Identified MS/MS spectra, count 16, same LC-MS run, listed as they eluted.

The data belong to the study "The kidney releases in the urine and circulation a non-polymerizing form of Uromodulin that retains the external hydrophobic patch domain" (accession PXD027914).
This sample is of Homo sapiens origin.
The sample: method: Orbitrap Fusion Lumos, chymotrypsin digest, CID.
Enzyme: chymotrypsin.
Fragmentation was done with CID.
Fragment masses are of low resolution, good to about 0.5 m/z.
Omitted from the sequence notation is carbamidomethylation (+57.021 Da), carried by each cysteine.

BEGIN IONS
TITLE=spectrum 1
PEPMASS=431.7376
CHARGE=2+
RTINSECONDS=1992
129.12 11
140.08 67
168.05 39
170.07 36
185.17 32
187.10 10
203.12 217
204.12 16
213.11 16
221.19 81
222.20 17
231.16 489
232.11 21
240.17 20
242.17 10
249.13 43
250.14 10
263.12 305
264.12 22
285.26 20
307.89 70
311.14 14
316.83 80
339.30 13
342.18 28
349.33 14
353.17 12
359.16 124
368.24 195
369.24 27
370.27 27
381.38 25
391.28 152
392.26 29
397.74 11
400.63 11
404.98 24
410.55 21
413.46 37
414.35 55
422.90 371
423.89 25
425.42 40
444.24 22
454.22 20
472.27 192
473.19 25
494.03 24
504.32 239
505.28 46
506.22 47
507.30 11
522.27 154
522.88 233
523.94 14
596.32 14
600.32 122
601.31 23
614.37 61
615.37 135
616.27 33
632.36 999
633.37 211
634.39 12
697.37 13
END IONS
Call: TEQLKPF [0.99]
Precursor mass error: +1.2 ppm
Assigned peaks: y5 = 632.36, b2 = 231.16, precursor-H2O 2+ = 422.90, y2 = 263.12, y4 = 504.32, a2 = 203.12, y5 13C = 633.37, b4 = 472.27, y3 = 391.28, y5-NH3 = 615.37, b3 = 359.16, b5 = 600.32, y5 2+ = 316.83, y5-H2O = 614.37, y4 13C = 505.28, y5-NH3 13C = 616.27, y3 13C = 392.26, b3-NH3 = 342.18, b4 13C = 473.19, b5 13C = 601.31, a4 = 444.24

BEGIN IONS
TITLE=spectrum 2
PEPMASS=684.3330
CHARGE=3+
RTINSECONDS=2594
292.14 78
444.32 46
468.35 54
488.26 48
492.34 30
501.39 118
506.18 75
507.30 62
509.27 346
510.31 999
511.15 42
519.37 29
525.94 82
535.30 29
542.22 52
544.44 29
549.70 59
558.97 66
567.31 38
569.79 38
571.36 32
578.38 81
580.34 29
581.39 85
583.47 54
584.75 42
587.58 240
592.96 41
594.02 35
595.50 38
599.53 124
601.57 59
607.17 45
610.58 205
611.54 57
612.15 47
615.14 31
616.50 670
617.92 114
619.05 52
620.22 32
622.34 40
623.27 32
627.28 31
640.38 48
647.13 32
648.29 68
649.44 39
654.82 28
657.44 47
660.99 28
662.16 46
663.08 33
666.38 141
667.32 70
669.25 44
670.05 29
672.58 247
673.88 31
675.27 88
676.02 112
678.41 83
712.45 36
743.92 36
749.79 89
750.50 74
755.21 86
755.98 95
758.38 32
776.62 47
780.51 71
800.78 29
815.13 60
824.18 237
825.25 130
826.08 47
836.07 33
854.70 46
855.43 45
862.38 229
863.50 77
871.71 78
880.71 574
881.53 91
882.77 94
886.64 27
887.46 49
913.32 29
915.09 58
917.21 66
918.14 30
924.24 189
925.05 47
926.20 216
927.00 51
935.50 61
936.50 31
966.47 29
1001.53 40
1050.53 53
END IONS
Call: SIKSRFTDDDKTDHLSW [0.99]
Precursor mass error: +0.8 ppm
Assigned peaks: y10 2+ = 616.50, b15 2+ = 880.71, b15 3+ = 587.58, b14 2+ = 824.18, y14 2+ = 862.38, y15 2+ = 926.20, b16 2+ = 924.24, y8 2+ = 501.39, y15 3+ = 617.92, b13 2+ = 755.21, precursor-H2O 3+ = 678.41, b9 2+ = 525.94, y2 = 292.14, b8 = 935.50, b9 = 1050.53, y4 = 542.22, y8 = 1001.53, y6 = 758.38, b8 13C = 936.50

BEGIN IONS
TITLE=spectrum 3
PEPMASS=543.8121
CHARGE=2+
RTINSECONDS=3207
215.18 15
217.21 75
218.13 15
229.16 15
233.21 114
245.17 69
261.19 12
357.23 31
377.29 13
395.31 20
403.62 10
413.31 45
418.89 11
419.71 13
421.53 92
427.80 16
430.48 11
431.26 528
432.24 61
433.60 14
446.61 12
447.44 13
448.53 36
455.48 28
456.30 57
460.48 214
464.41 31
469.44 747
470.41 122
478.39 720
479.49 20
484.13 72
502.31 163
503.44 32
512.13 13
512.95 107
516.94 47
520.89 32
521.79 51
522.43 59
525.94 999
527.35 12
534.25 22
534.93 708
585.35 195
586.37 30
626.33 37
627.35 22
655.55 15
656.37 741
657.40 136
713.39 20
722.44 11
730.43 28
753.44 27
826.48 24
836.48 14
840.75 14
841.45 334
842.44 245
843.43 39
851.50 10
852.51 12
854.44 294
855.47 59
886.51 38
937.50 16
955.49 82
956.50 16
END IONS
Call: SLRVEAPTTL [0.99]
Precursor mass error: +1.4 ppm
Assigned peaks: b6 = 656.37, b9 2+ = 478.39, precursor-H2O 2+ = 534.93, y4 = 431.26, b8 = 854.44, b5 = 585.35, y5 = 502.31, b6 13C = 657.40, y2 = 233.21, b9 = 955.49, y4 13C = 432.24, b8 13C = 855.47, b4 = 456.30, y4-H2O = 413.31, y8 = 886.51, y5 13C = 503.44, b3 = 357.23, b5 13C = 586.37, y7 = 730.43, b7 = 753.44, a8 = 826.48, b9 13C = 956.50

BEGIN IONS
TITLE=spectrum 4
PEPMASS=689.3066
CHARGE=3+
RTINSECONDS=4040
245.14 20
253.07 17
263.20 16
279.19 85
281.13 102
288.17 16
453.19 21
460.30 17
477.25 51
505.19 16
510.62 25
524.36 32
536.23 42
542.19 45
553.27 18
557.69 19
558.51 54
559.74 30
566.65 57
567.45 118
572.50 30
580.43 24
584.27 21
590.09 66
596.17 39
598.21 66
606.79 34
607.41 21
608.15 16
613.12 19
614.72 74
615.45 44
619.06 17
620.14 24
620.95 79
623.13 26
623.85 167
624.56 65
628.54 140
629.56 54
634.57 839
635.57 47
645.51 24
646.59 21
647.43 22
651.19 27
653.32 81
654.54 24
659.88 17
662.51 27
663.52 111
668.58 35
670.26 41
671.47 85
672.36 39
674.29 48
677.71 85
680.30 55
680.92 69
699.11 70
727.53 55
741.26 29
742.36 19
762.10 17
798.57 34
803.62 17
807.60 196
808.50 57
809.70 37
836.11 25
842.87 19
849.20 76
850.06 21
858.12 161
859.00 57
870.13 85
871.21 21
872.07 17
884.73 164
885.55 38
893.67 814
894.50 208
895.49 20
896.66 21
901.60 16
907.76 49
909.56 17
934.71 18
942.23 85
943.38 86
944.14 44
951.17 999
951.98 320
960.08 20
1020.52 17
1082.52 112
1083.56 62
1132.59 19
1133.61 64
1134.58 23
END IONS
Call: DHSKDGRWTELAGCTADF [0.99]
Precursor mass error: +1.0 ppm
Assigned peaks: b17 2+ = 951.17, b17 3+ = 634.57, b16 2+ = 893.67, b14 2+ = 807.60, b15 2+ = 858.12, b11 2+ = 663.52, y2 = 281.13, b13 2+ = 727.53, y6 = 670.26, b10 2+ = 606.79, y7 = 741.26, y4 = 453.19

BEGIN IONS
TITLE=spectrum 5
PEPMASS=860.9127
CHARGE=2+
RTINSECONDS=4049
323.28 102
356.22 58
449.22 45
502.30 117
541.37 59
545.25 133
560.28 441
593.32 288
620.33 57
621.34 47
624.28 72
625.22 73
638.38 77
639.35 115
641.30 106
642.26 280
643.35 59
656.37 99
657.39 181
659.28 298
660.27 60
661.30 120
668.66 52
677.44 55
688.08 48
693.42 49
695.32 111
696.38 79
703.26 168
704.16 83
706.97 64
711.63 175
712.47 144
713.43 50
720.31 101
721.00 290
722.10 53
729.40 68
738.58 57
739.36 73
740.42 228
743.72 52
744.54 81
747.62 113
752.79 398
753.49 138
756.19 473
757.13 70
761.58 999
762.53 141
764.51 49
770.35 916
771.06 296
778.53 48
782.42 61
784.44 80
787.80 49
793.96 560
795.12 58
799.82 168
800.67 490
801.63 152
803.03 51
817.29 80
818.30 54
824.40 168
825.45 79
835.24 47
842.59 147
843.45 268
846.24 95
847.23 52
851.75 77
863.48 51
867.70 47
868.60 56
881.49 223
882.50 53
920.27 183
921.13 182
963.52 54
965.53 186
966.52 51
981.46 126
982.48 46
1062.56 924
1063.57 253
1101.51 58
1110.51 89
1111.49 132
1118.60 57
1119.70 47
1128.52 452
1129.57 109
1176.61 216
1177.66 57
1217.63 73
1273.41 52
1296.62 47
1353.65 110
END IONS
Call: TDVNDNPPKFPQSVY [0.99]
Precursor mass error: +0.3 ppm
Assigned peaks: y9 = 1062.56, b14 2+ = 770.35, b7 = 756.19, b10 = 1128.52, y13 2+ = 752.79, b6 = 659.28, b13 2+ = 721.00, y5 = 593.32, b6-NH3 = 642.26, y9 13C = 1063.57, y6 = 740.42, y10 = 1176.61, y8 = 965.53, y12 2+ = 703.26, b5 = 545.25, b10-NH3 = 1111.49, b9 = 981.46, b12 = 1353.65, b10 13C = 1129.57, b6-H2O = 641.30, b10-H2O = 1110.51, b7-NH3 = 739.36, b7 13C = 757.13, b6 13C = 660.27, b6-NH3 13C = 643.35, y10 13C = 1177.66, y7 = 868.60, b9-H2O = 963.52, y8 13C = 966.52, b9 13C = 982.48

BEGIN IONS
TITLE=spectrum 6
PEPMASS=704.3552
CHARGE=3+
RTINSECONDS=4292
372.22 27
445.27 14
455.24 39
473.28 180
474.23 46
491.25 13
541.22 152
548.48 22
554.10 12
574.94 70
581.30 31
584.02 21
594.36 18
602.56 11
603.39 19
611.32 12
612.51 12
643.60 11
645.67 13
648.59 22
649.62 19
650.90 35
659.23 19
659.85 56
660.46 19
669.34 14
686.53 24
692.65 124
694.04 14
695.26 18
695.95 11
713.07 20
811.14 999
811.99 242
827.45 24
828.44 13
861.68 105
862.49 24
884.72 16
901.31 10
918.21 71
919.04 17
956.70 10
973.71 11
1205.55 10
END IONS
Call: EFLTPVEEAPKGM[Oxidation]LARGSY [0.90]
Precursor mass error: +1.6 ppm
Assigned peaks: y15 2+ = 811.14, b4-H2O or b8 2+ = 473.28, y15 3+ = 541.22, y16 2+ = 861.68, y17 2+ = 918.21, b3-H2O = 372.22, y11 2+ = 584.02, y13 2+ = 713.07

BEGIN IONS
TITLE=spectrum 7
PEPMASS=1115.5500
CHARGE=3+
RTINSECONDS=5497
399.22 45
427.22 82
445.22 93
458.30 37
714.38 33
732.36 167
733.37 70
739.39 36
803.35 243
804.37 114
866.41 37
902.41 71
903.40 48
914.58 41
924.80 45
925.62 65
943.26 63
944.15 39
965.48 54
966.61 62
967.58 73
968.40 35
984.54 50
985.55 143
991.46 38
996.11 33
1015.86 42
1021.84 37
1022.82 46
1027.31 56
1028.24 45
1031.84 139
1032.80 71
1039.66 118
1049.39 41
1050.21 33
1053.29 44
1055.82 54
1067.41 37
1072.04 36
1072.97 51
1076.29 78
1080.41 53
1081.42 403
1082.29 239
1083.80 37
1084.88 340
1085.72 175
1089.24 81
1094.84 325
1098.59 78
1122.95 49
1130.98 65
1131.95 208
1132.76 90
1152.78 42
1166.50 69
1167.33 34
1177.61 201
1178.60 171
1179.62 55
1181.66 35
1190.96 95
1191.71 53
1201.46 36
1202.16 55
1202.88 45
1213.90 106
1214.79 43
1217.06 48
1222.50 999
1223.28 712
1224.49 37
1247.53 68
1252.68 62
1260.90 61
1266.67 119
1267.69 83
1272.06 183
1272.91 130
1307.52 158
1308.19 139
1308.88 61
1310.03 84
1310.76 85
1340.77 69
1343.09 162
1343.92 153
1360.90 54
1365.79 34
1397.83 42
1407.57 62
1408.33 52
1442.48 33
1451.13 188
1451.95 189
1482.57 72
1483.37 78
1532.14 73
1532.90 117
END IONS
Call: [Gln->pyro-Glu]-QM[Oxidation]SVSEAAVPGEEVGRVKAKDPDIGENGLVTY [0.90]
Precursor mass error: +1.2 ppm
Assigned peaks: y23 2+ = 1222.50, b21 2+ = 1084.88, b8 = 803.35, y11 = 1177.61, y28 2+ = 1451.13, y24 2+ = 1272.06, y11 13C = 1178.60, b7 = 732.36, y26 2+ = 1343.09, y25 2+ = 1307.52, b25-H2O 2+ = 1266.67, b8 13C = 804.37, b23 2+ = 1190.96, b4 = 445.22, b4-H2O = 427.22, b9 = 902.41, b7 13C = 733.37, y18 2+ = 966.61, y9 = 965.48, b9 13C = 903.40

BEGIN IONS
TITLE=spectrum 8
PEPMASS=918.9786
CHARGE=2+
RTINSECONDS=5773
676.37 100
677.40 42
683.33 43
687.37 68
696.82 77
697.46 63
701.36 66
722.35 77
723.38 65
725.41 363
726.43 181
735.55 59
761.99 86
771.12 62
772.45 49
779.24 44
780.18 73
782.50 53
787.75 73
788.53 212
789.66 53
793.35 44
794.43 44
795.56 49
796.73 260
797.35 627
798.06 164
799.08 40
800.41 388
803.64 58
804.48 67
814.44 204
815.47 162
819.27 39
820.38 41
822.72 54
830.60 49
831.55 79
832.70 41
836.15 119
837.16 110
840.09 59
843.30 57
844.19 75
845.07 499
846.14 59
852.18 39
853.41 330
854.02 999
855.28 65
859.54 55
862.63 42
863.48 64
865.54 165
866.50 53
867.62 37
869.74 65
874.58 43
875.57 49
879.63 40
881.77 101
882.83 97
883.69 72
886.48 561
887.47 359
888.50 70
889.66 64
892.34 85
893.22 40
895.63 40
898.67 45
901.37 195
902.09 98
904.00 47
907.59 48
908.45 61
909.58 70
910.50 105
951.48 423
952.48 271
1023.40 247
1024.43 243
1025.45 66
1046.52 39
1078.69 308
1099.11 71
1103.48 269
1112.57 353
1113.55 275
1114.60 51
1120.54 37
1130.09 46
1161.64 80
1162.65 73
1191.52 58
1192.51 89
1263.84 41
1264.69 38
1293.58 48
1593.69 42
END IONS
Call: RLENYPIPEPGPNEVL [0.90]
Precursor mass error: +0.5 ppm
Assigned peaks: b7 = 886.48, y9 = 951.48, y7 = 725.41, b7 13C = 887.47, b9 = 1112.57, b15 2+ = 853.41, b9 13C = 1113.55, y9 13C = 952.48, y7 13C = 726.43, b5 = 676.37, b10-NH3 = 1192.51, y11 = 1161.64, y11 13C = 1162.65, b10-H2O = 1191.52, b5 13C = 677.40, y10-H2O = 1046.52

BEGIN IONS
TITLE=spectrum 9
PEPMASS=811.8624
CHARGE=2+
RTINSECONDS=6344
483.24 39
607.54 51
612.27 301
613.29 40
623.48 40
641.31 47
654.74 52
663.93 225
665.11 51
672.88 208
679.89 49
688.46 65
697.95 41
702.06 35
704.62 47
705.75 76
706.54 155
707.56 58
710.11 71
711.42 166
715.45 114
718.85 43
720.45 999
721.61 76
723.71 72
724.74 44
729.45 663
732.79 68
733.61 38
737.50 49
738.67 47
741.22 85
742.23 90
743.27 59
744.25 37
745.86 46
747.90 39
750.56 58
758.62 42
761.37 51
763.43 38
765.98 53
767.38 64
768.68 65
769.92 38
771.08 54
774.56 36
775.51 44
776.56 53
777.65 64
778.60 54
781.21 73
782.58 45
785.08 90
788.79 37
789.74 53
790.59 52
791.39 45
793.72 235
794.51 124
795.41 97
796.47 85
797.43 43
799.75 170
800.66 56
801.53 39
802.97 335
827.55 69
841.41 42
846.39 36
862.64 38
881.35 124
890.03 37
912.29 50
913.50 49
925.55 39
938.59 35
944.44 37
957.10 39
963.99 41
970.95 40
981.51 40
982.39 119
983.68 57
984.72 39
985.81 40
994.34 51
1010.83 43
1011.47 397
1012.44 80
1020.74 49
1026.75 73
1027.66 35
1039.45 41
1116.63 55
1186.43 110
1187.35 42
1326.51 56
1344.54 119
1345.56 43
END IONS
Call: MHVDEPGDTGFGTIF [0.99]
Precursor mass error: +1.2 ppm
Assigned peaks: b14-H2O 2+ = 720.45, b14 2+ = 729.45, y10 = 1011.47, precursor-H2O 2+ = 802.97, b5 = 612.27, b13-H2O 2+ = 663.93, b13 2+ = 672.88, b8 = 881.35, b9 = 982.39, b13 = 1344.54, b11 = 1186.43, y7 = 742.23, y10 13C = 1012.44, b13-H2O = 1326.51, y6 = 641.31, b13 13C = 1345.56, b11 13C = 1187.35, b10 = 1039.45, b5 13C = 613.29, b4 = 483.24

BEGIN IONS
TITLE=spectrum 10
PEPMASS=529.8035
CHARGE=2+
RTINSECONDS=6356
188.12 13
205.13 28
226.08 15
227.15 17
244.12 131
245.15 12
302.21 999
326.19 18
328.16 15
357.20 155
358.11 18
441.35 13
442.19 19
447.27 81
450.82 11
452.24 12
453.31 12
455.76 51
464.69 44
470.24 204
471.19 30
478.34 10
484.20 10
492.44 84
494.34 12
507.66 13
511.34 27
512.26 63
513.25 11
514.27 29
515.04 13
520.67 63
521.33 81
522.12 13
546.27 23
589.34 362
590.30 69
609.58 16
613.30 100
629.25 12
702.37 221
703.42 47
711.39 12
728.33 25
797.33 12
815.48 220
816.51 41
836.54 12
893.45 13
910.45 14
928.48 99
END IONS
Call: DQILPRLGF [0.99]
Precursor mass error: +0.4 ppm
Assigned peaks: y5 = 589.34, y6 = 702.37, y7 = 815.48, b4 = 470.24, b3 = 357.20, b2 = 244.12, y4 = 492.44, b8 2+ = 447.27, y5 13C = 590.30, precursor-H2O 2+ = 520.67, y6 13C = 703.42, y7 13C = 816.51, b4 13C = 471.19, y2-H2O = 205.13, b3 13C = 358.11

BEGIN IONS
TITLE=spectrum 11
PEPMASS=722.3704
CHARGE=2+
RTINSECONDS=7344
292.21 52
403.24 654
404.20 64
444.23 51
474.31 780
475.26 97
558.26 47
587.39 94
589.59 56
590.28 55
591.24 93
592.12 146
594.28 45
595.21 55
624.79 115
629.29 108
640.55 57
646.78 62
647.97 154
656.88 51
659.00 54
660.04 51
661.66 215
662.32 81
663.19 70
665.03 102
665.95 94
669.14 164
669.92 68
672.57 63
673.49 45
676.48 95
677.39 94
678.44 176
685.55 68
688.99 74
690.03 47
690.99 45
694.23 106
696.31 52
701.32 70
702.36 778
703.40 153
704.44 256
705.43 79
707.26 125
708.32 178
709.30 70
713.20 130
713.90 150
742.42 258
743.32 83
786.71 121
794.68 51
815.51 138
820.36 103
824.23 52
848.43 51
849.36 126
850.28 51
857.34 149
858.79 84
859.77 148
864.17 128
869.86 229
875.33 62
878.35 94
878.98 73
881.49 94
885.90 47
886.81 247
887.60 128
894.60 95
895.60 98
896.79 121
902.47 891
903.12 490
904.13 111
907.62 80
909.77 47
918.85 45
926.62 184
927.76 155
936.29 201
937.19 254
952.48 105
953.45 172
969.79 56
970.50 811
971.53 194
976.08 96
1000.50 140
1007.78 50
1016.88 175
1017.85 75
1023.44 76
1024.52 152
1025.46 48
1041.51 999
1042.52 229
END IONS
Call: SNLENALDLAPSSL [0.99]
Precursor mass error: +0.7 ppm
Assigned peaks: b10 = 1041.51, b9 = 970.50, y5 = 474.31, y7 = 702.36, y4 = 403.24, b7 = 742.42, b10 13C = 1042.52, b9 13C = 971.53, b9-NH3 = 953.45, y7 13C = 703.40, b10-NH3 = 1024.52, b8 = 857.34, y10 = 1000.50, y8 = 815.51, b6 = 629.29, b9-H2O = 952.48, y5 13C = 475.26, y6 = 587.39, b7 13C = 743.32, b10-H2O = 1023.44, y4 13C = 404.20, b4 = 444.23, b10-NH3 13C = 1025.46, b5 = 558.26

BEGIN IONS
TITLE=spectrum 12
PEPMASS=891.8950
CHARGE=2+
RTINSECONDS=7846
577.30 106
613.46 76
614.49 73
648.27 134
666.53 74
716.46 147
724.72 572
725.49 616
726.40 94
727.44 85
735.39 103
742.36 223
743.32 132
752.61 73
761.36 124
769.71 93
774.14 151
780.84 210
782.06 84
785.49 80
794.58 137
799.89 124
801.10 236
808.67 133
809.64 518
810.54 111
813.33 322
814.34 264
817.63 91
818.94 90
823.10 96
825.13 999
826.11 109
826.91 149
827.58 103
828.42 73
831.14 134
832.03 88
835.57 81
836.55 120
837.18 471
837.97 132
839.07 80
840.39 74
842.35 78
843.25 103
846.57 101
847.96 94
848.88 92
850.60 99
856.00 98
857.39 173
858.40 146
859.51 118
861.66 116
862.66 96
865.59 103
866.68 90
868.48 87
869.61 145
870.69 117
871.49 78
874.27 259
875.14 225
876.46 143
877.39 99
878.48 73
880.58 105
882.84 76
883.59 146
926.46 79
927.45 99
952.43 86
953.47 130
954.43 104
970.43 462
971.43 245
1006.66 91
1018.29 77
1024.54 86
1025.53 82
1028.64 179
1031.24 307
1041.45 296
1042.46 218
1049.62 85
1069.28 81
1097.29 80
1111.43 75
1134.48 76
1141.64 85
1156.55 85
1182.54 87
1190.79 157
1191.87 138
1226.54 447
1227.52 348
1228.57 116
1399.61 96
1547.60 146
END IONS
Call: GVDINNEDIADNFEAF [0.90]
Precursor mass error: +0.6 ppm
Assigned peaks: b9 = 970.43, y7 = 813.33, y9 or b10 = 1041.45, b9 13C = 971.43, b7 or y6 = 742.36, b8 = 857.39, b9-NH3 = 953.47, b13-H2O = 1399.61, b9-H2O = 952.43, b11 = 1156.55, y8 = 926.46, b6 = 613.46, precursor-H2O 2+ = 882.84, b8-NH3 = 840.39

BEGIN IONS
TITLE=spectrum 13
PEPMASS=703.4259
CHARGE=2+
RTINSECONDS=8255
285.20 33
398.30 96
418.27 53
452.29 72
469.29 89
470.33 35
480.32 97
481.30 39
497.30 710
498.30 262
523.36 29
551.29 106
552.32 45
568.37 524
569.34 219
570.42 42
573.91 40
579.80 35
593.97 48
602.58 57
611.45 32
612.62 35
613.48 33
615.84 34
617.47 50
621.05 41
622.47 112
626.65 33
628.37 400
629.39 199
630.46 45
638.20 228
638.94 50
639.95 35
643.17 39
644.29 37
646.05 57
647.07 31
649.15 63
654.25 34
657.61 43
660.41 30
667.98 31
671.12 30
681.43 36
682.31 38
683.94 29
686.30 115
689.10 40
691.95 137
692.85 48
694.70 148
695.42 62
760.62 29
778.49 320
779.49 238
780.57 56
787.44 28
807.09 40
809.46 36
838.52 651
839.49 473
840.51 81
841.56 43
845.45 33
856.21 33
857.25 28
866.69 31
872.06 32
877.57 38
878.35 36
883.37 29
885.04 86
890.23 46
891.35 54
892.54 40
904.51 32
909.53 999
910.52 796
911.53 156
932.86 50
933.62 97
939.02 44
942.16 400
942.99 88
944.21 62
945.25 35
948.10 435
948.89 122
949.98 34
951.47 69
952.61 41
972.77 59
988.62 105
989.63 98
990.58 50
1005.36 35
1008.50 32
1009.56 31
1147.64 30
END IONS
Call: VGQLVAPLPLGTGAL [0.90]
Precursor mass error: +2.3 ppm
Assigned peaks: y10 = 909.53, b5 = 497.30, y9 = 838.52, b6 = 568.37, y7 = 628.37, b8 = 778.49, b5 13C = 498.30, b6 13C = 569.34, y7 13C = 629.39, precursor-H2O 2+ = 694.70, b6-NH3 = 551.29, b10 = 988.62, b5-NH3 = 480.32, b4 = 398.30, a5 = 469.29, y5 = 418.27, b6-NH3 13C = 552.32, b5-NH3 13C = 481.30, b3 = 285.20

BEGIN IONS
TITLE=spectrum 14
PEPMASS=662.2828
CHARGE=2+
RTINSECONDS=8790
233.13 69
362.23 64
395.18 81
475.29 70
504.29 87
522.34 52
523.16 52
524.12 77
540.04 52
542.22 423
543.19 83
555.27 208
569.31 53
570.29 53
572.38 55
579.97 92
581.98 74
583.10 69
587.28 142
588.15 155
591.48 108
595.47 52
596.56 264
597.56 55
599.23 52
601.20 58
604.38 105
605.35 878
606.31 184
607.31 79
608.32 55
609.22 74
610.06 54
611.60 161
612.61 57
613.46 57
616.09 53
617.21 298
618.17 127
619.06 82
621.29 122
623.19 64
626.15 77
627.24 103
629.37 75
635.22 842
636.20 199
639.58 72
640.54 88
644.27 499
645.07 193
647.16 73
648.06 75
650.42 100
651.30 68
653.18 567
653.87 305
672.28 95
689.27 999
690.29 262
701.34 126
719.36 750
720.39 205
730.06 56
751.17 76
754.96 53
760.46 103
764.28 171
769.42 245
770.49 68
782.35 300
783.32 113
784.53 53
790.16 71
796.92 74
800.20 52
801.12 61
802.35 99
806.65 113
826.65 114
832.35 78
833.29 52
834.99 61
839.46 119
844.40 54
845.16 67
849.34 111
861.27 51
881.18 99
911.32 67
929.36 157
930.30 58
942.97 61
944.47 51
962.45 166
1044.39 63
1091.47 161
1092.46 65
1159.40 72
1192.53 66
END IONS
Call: SMTSDIFFDNF [0.99]
Precursor mass error: +1.6 ppm
Assigned peaks: y5 = 689.27, b6 = 635.22, precursor-H2O 2+ = 653.18, y4 = 542.22, b7 = 782.35, b6-H2O = 617.21, y5 13C = 690.29, b6 13C = 636.20, b7-H2O = 764.28, b8 = 929.36, b6-H2O 13C = 618.17, b7 13C = 783.32, y6 = 802.35, y5-NH3 = 672.28, y4 13C = 543.19, y3 = 395.18, y4-H2O = 524.12, b8-H2O = 911.32, b9 = 1044.39, b8 13C = 930.30

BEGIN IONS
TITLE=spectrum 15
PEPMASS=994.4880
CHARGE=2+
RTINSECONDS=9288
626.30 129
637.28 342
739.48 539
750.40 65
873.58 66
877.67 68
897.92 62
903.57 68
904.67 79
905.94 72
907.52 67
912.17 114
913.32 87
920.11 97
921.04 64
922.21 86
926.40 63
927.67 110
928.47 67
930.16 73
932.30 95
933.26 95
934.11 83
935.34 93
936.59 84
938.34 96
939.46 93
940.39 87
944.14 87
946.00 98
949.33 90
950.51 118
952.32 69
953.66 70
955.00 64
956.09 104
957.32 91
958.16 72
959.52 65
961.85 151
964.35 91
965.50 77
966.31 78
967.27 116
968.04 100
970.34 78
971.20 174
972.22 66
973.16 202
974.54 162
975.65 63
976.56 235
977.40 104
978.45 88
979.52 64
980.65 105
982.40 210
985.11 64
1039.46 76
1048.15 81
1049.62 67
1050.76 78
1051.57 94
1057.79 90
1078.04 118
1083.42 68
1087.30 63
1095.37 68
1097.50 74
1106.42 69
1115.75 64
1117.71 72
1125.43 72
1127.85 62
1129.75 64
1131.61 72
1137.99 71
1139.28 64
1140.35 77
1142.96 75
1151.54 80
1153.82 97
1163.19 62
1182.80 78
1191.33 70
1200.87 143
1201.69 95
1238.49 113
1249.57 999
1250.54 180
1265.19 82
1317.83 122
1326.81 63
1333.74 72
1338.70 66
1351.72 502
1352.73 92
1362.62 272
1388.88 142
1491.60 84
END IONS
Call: GLQVVELPADESLPDCVF [0.90]
Precursor mass error: +0.3 ppm
Assigned peaks: y11 = 1249.57, b7 = 739.48, b13 = 1351.72, y5 = 637.28, y12 = 1362.62, y11 13C = 1250.54, b6 = 626.30, b12 = 1238.49, b13 13C = 1352.73, y13 = 1491.60, b11 = 1151.54, b13-H2O = 1333.74, b9 = 907.52, y6 = 750.40

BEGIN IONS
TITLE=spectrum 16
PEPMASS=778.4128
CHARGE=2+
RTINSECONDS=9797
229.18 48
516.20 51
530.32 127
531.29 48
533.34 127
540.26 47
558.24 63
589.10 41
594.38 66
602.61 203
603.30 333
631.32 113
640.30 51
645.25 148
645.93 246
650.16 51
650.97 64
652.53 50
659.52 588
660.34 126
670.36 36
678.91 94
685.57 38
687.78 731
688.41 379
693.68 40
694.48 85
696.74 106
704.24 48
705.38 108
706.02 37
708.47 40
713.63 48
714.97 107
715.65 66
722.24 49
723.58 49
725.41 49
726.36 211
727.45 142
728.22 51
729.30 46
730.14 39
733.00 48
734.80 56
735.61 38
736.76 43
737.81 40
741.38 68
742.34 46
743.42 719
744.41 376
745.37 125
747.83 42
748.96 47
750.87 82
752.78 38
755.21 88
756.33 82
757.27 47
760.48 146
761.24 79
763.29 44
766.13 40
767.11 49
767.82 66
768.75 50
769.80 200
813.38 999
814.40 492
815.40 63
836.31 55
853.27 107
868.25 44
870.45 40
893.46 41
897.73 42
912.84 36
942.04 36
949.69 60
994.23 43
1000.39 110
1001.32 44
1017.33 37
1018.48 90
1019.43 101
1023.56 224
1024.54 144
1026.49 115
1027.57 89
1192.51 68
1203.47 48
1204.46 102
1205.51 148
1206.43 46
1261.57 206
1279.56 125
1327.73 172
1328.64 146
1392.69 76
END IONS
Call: GITNFPIPGEPGFPL [0.90]
Precursor mass error: +1.8 ppm
Assigned peaks: y8 = 813.38, b7 = 743.42, y6 = 659.52, y8 13C = 814.40, b7 13C = 744.41, y10 = 1023.56, b7-NH3 = 726.36, b13 = 1327.73, b13 13C = 1328.64, y10 13C = 1024.54, y5 = 530.32, b5 = 533.34, y6 13C = 660.34, b10 = 1026.49, b10 13C = 1027.57, b5-NH3 = 516.20, b7-H2O = 725.41, y5 13C = 531.29, y2 = 229.18